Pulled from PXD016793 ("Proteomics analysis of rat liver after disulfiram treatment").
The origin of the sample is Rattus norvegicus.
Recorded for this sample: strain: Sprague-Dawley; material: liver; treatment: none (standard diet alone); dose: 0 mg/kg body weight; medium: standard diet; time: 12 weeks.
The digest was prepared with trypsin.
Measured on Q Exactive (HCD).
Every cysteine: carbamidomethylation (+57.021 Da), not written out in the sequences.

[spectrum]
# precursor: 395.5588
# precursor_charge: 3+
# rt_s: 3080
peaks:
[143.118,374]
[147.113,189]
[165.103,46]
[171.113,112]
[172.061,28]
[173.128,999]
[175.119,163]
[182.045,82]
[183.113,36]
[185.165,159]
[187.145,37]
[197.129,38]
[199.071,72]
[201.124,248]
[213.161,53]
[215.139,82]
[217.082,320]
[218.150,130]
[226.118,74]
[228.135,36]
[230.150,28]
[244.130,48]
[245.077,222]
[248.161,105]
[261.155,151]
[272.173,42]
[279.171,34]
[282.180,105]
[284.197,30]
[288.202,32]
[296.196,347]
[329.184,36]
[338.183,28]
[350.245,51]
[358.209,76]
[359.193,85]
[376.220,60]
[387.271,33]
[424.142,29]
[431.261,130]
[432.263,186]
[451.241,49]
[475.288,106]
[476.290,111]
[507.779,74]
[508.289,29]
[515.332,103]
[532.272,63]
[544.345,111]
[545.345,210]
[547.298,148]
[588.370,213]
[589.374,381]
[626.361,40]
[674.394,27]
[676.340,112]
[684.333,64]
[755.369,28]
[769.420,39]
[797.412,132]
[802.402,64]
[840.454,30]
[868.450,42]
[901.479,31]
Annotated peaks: a2 = 143.118, y1 = 147.113, b2 = 171.113, y2-NH3 = 201.124, y2 = 218.150, b3 = 284.197, y3-H2O = 329.184, b7++ = 376.220, y8++ = 451.241, y9++ = 507.779, y7 = 802.402, y8 = 901.479
First choice: GLLVDRPSEAK
Estimated confidence: 99%
Runners-up: none
PTMs: none
Calculated mass: 1183.6561 Da
Precursor error: -1.3 ppm
Intensity explained: 19%
Cleavages seen: 6 of 10
Order not fixed by the main ion series: G1-L2, D5-P7, S8-E9